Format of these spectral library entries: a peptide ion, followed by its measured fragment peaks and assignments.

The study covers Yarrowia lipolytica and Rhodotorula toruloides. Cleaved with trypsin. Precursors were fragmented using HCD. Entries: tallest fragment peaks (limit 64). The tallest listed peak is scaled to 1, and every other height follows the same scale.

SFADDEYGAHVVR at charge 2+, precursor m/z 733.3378
113.409 / 0.018
120.080 / 0.122 <imm(F)>
122.212 / 0.024
129.102 / 0.033
146.209 / 0.025
162.091 / 0.031
175.119 / 0.173 <y1>
178.322 / 0.116
185.165 / 0.054
207.113 / 1.000 <a2>
213.160 / 0.034
235.107 / 0.498 <b2>
258.143 / 0.043
274.187 / 0.135 <y2>
285.048 / 0.029
295.769 / 0.027
302.096 / 0.063 <int ADD>
306.144 / 0.139 <b3>
342.960 / 0.030
368.545 / 0.033
373.255 / 0.111 <y3>
401.219 / 0.078 <y7(2+)>
421.171 / 0.054 <b4>
431.138 / 0.039 <int ADDE>
456.735 / 0.053 <y8-18(2+)>
510.314 / 0.214 <y4>
518.185 / 0.043 <b5-18>
518.380 / 0.032
523.255 / 0.123 <y9(2+)>
536.197 / 0.074 <b5>
580.768 / 0.190 <y10(2+)>
581.351 / 0.131 <y5>
616.286 / 0.456 <y11(2+)>
638.371 / 0.605 <y6>
647.225 / 0.074 <b6-18>
665.242 / 0.061 <b6>
689.819 / 0.142 <y12(2+)>
706.805 / 0.035
715.326 / 0.047
724.332 / 0.221 <precursor-18(2+)>
801.432 / 0.592 <y7>
912.461 / 0.061 <y8-18>
930.472 / 0.383 <y8>
1034.419 / 0.044
1045.496 / 0.367 <y9>
1065.404 / 0.041
1093.402 / 0.095 <b10>
1095.461 / 0.039
1160.274 / 0.044
1160.521 / 0.605 <y10>
1192.472 / 0.082 <b11>
1231.556 / 0.737 <y11>
1252.534 / 0.055
1291.555 / 0.075 <b12>
Probability correct: 0.99